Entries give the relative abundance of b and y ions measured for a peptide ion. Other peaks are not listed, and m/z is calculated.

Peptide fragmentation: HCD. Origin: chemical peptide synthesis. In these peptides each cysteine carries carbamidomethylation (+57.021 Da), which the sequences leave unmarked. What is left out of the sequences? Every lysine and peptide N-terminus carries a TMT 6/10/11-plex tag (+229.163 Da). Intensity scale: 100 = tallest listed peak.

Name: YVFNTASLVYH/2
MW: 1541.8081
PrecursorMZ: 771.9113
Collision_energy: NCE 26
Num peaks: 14
156.077 80 y1
319.140 85 y2
393.234 5 b1
418.208 15 y3
492.302 5 b2
618.325 5 y5
639.370 5 b3
753.413 10 b4
854.461 5 b5
925.498 15 b6
1012.530 30 b7
1125.614 40 b8
1224.683 100 b9
1387.746 55 b10

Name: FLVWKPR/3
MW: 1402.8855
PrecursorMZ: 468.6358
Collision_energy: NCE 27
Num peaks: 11
175.119 13 y1
272.172 15 y2
377.239 6 b1
408.258 4 y4++
457.792 6 y5++
490.323 10 b2
514.334 10 y6++
566.868 100 b5++
589.391 9 b3
615.394 8 b6++
775.470 2 b4

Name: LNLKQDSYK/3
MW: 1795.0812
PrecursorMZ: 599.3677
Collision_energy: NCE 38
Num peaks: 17
343.254 25 b1
376.276 34 y1
457.297 19 b2
464.323 19 b4++
528.352 12 b5++
539.339 10 y2
570.381 11 b3
585.866 100 b6++
613.861 13 y6++
626.371 68 y3
629.382 10 b7++
670.403 10 y7++
710.914 7 b8++
727.424 31 y8++
741.398 17 y4
869.457 14 y5
1170.725 3 b6

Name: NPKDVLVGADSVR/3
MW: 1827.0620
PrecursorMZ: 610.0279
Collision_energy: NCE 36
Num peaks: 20
175.119 28 y1
274.187 5 y2
344.213 35 b1
361.219 66 y3
399.766 6 b3++
457.279 100 b4++
506.813 36 b5++
563.355 49 b6++
604.305 13 y6
612.889 27 b7++
641.400 13 b8++
676.919 5 b9++
703.373 15 y7
734.432 63 b10++
742.935 61 y12++
777.948 23 b11++
816.457 15 y8
827.482 12 b12++
915.526 32 y9
1030.553 7 y10

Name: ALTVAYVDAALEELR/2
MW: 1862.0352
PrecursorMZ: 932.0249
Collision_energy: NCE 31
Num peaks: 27
175.119 34 y1
288.203 50 y2
301.207 70 b1
414.291 69 b2
417.246 20 y3
515.339 63 b3
546.288 6 y4
614.407 64 b4
659.372 9 y5
685.445 57 b5
730.409 6 y6
801.446 100 y7
848.508 30 b6
916.473 22 y8
947.576 18 b7
1015.542 17 y9
1062.603 46 b8
1133.640 11 b9
1178.605 26 y10
1204.677 11 b10
1249.642 33 y11
1317.762 4 b11
1348.711 13 y12
1446.804 5 b12
1449.758 17 y13
1562.842 7 y14
1575.847 3 b13

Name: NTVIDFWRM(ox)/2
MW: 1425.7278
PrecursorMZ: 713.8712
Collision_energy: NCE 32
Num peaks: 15
166.053 4 y1
322.154 1 y2
344.213 14 b1
445.261 12 b2
544.329 18 b3
631.348 29 b8++
655.302 30 y4
657.413 14 b4
770.329 2 y5
772.440 100 b5
883.413 3 y6
919.509 30 b6
982.482 2 y7
1083.529 4 y8
1105.588 9 b7

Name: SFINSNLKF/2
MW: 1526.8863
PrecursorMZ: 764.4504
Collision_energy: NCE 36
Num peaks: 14
317.202 79 b1
464.271 100 b2
523.344 64 y2
577.355 65 b3
636.428 33 y3
681.911 52 b8++
691.398 77 b4
778.430 27 b5
837.503 36 y5
892.473 60 b6
951.546 53 y6
1005.557 34 b7
1064.630 24 y7
1211.699 18 y8

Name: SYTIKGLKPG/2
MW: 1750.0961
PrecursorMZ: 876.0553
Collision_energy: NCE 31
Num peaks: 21
173.092 2 y2
317.202 3 b1
480.266 3 b2
526.331 1 b5++
529.360 3 y6++
530.350 7 y3
581.313 4 b3
585.902 1 y7++
611.384 3 b7++
636.426 3 y8++
694.397 3 b4
700.456 7 y5
717.958 4 y9++
790.013 100 b8++
1051.655 6 b5
1057.713 4 y6
1108.677 3 b6
1170.797 2 y7
1221.761 4 b7
1271.845 2 y8
1434.908 2 y9